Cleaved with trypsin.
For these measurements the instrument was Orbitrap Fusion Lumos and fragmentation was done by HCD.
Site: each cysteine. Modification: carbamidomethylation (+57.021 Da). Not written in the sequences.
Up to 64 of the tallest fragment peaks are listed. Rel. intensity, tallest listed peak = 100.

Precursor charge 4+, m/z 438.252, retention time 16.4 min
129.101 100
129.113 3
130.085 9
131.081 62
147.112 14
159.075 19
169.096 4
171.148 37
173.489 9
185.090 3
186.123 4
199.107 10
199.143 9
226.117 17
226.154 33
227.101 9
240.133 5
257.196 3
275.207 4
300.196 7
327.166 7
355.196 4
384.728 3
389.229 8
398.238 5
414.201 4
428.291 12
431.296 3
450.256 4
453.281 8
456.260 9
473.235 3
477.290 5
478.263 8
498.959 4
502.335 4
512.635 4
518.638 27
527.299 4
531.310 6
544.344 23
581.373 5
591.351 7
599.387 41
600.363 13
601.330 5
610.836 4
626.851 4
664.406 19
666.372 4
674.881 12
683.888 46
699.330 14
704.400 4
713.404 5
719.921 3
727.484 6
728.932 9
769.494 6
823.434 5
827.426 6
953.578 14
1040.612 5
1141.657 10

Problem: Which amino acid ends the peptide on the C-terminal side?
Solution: K, lysine.

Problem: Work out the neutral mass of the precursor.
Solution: 1748.979 Da, calculated as (m/z − 1.00728) × 4.

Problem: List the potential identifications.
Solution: SAPKPQTSPSPKPATKK (99%)

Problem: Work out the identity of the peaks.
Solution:
- y(1)-H2O, 129.101
- a(2), 131.081
- y(13)++, 683.888
- y(5), 544.344
- b(2), 159.075
- y(1), 147.112
- y(9), 953.578
- y(13)-H2O++, 674.881
- y(11), 1141.657
- y(13)+++, 456.260
- y(1)-NH3, 130.085
- internal PQT, 327.166
- y(7), 769.494
- y(15)+++, 531.310
- y(10), 1040.612
- internal KPAT, 398.238
- y(9)++, 477.290
- y(14)+++, 498.959
- y(2), 275.207
- y(12)-NH3++, 626.851
- internal PQTS, 414.201
- y(2)-H2O, 257.196

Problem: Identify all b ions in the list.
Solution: b2.

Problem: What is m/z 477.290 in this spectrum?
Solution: The ion y(9)++ accounts for m/z 477.290: the last 9 residues (PSPKPATKK), charge 2+.